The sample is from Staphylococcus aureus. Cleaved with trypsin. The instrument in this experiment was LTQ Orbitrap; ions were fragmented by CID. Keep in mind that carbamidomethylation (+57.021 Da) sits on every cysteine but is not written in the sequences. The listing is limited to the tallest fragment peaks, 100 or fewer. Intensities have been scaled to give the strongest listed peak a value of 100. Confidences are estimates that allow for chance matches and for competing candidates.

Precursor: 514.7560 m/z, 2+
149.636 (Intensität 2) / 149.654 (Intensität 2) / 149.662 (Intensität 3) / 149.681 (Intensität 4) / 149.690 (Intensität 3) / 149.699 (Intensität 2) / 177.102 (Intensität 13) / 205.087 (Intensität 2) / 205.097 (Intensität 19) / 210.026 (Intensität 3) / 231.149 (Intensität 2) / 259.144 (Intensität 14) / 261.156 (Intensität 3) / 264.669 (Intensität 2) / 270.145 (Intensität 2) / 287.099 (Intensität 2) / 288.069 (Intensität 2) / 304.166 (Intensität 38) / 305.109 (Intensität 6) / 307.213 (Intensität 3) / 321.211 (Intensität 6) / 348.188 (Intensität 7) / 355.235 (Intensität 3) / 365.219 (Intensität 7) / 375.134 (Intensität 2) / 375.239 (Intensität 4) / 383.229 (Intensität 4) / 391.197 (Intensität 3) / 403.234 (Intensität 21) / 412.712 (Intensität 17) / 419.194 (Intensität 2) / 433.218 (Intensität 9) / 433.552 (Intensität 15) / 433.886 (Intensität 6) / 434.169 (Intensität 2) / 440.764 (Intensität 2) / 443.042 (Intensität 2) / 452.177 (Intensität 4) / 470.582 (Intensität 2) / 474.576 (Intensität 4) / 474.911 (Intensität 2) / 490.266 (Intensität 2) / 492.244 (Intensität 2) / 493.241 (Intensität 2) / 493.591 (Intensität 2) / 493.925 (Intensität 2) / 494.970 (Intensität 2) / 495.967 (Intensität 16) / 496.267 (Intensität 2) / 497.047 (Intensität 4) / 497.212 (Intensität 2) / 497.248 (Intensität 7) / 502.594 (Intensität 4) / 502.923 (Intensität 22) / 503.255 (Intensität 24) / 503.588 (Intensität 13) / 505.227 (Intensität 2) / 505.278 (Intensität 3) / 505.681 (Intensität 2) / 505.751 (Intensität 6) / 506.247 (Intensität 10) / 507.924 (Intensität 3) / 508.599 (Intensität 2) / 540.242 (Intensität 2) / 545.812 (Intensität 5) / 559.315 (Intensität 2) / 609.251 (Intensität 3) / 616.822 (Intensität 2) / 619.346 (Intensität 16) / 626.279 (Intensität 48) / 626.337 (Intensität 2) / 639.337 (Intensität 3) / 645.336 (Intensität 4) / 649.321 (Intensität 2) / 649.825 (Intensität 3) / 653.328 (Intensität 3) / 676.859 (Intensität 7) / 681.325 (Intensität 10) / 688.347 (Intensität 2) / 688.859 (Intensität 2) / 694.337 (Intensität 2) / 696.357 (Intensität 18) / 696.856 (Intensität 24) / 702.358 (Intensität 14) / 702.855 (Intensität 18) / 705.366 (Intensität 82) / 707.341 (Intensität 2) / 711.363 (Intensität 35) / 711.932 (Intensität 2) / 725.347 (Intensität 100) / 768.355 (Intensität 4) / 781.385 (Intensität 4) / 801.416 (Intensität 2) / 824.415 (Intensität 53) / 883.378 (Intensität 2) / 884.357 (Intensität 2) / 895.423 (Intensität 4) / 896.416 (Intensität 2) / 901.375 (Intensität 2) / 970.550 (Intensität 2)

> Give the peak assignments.
261.16: y2 +NK | 348.19: y3 +S | 626.28: y5 +DY | 725.35: y6 +V | 824.42: y7 +V | 412.71: y7^2 | 205.10: b2 +GF | 304.17: b3 +V | 403.23: b4 +V | 681.33: b6 +DY | 768.36: b7 +S | 493.24: y4-H2O | 609.25: y5-NH3 | 707.34: y6-H2O | 177.10: a2 | 375.24: a4 | 653.33: a6 | 505.75: parent-H2O^2 | 506.25: parent-NH3^2

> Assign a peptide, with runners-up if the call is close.
* GFVVDYSNK (99%)

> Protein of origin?
Lipid II:glycine glycyltransferase (femX, P0C1Q0), residues 75 to 83 (other genes whose proteins hold it: 2).

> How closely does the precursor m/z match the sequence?
Using the theoretical m/z of 514.7560, one obtains an error of 0.0 ppm.

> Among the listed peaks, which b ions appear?
b2, b3, b4, b6 and b7.